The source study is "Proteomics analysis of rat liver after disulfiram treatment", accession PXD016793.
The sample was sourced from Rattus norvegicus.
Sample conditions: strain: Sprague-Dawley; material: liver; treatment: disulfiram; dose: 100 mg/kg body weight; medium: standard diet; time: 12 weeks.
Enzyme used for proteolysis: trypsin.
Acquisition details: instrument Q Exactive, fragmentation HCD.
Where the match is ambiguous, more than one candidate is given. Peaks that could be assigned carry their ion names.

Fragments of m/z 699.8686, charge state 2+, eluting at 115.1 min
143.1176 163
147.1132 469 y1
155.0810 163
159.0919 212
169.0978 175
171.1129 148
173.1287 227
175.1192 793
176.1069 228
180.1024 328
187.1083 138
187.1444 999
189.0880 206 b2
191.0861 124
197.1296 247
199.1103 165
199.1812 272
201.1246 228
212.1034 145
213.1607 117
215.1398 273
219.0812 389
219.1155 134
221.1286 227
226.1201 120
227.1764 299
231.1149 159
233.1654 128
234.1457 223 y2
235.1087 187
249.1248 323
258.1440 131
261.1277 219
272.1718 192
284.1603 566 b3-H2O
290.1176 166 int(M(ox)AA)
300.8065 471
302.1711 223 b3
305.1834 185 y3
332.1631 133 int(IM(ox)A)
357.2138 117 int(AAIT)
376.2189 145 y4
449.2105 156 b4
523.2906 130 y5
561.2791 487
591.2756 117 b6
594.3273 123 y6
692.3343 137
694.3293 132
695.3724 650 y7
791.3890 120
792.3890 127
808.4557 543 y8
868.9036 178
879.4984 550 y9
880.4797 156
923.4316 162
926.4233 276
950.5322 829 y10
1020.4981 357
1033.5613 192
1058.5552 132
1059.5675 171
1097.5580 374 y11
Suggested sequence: TSIM(ox)AAITAFAASK (99%)
Modified residues: oxidation on M4; Intensity explained: 35%; Backbone bonds with an ion: 12 of 13; Source protein: Aldehyde oxidase 1 (Aox1, Q9Z0U5); Species: Rattus norvegicus; Measured neutral mass: 1397.723 Da; Order taken from the database: T1-S2